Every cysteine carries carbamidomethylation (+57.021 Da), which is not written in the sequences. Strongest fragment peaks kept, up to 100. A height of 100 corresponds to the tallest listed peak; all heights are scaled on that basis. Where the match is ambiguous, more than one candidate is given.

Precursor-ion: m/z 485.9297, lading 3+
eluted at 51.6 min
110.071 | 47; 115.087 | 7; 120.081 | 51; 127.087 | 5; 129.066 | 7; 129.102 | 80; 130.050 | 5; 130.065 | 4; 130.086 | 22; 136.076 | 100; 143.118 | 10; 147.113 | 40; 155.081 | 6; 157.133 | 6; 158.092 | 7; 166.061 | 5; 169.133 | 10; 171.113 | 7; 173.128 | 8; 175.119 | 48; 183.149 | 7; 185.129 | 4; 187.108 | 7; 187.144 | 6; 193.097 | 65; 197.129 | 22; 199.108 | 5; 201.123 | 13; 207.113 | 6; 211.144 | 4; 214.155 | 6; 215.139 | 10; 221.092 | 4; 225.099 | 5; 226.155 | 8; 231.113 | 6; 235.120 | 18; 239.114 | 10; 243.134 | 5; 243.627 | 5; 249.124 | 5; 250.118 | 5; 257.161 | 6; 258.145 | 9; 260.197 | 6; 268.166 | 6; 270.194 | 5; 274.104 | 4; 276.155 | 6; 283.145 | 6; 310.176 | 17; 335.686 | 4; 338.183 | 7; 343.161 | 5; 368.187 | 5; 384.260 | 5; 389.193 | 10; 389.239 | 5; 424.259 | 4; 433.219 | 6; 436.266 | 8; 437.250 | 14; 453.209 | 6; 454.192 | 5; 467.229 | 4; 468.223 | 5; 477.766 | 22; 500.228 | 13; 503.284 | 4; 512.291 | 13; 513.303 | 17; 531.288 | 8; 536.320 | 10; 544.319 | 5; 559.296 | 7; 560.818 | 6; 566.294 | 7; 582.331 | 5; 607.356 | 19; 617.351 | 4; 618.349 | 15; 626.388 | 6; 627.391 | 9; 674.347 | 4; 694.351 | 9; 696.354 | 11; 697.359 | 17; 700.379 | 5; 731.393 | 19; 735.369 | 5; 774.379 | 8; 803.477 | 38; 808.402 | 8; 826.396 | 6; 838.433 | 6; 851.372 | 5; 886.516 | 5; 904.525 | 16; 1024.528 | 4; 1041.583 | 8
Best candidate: GYPPHTPVAVVYR
Chance of being right: 0.99
Calculated monoisotopic mass: 1454.7670 Da | Precursor error: +0.2 ppm | Share of listed intensity explained: 36% | Bond coverage: 9 of 12 | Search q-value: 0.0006 | Observed mass: 1454.767 Da
Ion assignments:
110.071 Imm-H
136.076 Imm-Y
158.092 y1-NH3
175.119 y1
193.097 a2
221.092 b2
268.166 internal-PVA
338.183 y2
433.219 internal-PPHT
437.250 y3
512.291 y9-H2O++
536.320 y4
560.818 y10-H2O++
607.356 y5
618.349 y11++
803.477 y7
886.516 y8-H2O
904.525 y8
1041.583 y9

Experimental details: Proteins were proteolysed with trypsin. Which instrument and fragmentation? Orbitrap Exploris 480 and HCD.